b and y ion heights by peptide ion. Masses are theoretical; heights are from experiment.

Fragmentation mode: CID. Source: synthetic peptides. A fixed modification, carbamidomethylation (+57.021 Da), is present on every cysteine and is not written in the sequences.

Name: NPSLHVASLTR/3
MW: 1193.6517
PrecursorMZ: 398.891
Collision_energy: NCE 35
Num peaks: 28
175.12 37 y1
195.13 121 y3^2+
212.10 156 b2
238.65 27 y4^2+
274.16 22 y5^2+
275.14 47 b5^2+
276.17 145 y2
299.14 35 b3
323.70 130 y6^2+
324.68 161 b6^2+
360.20 136 b7^2+
389.25 376 y3
392.23 93 y7^2+
403.71 2 b8^2+
412.22 16 b4
448.77 275 y8^2+
460.25 48 b9^2+
476.28 446 y4
492.29 999 y9^2+
540.81 774 y10^2+
547.32 230 y5
549.28 119 b5
646.39 41 y6
648.35 15 b6
719.38 4 b7
783.45 4 y7
806.42 5 b8
896.53 2 y8

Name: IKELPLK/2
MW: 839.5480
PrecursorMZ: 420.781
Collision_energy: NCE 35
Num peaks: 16
147.11 34 y1
235.67 1 y4^2+
242.19 133 b2
260.20 8 y2
291.19 2 b5^2+
300.19 1 y5^2+
347.73 2 b6^2+
357.25 135 y3
364.24 310 y6^2+
371.23 55 b3
470.33 114 y4
484.31 39 b4
581.37 97 b5
599.38 999 y5
694.45 86 b6
727.47 153 y6

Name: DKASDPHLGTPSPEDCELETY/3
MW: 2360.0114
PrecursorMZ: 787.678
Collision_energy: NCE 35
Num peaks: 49
244.13 6 b2
259.12 3 b5^2+
283.13 72 y2
315.17 9 b3
376.17 17 b7^2+
402.20 11 b4
412.17 24 y3
432.71 10 b8^2+
461.22 14 b9^2+
511.75 48 b10^2+
517.23 278 b5
525.26 17 y4
560.28 16 b11^2+
603.79 224 b12^2+
614.28 11 b6
652.32 87 b13^2+
654.30 24 y5
716.84 106 b14^2+
751.34 39 b7
774.35 41 b15^2+
814.33 27 y6
854.37 45 b16^2+
864.42 12 b8
874.38 11 y15^2+
918.89 174 b17^2+
921.44 12 b9
922.90 364 y16^2+
929.36 20 y7
975.43 346 b18^2+
980.42 40 y17^2+
1022.49 30 b10
1023.93 19 y18^2+
1039.95 999 b19^2+
1058.40 23 y8
1059.45 57 y19^2+
1090.48 672 b20^2+
1119.54 5 b11
1123.50 1 y20^2+
1155.45 76 y9
1206.57 4 b12
1242.48 4 y10
1303.63 5 b13
1339.54 25 y11
1432.67 2 b14
1440.58 3 y12
1497.60 5 y13
1547.70 2 b15
1610.69 1 y14
1707.73 1 b16

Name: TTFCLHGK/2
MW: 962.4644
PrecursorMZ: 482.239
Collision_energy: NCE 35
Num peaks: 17
147.11 8 y1
203.10 177 b2
204.13 128 y2
341.19 94 y3
350.17 7 b3
380.68 1 b6^2+
381.19 630 y6^2+
409.19 3 b7^2+
431.72 231 y7^2+
454.28 103 y4
510.20 17 b4
614.31 252 y5
623.29 19 b5
760.34 180 b6
761.38 999 y6
817.37 35 b7
862.42 22 y7

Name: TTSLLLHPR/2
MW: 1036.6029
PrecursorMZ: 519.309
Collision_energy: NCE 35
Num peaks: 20
175.12 115 y1
203.10 97 b2
261.66 6 y4^2+
272.17 833 y2
290.13 20 b3
318.20 53 y5^2+
374.75 41 y6^2+
403.22 71 b4
409.23 999 y3
418.26 572 y7^2+
432.25 4 b8^2+
468.78 89 y8^2+
522.31 21 y4
629.39 130 b6
635.40 561 y5
748.48 217 y6
766.45 472 b7
835.51 390 y7
863.50 18 b8
936.56 10 y8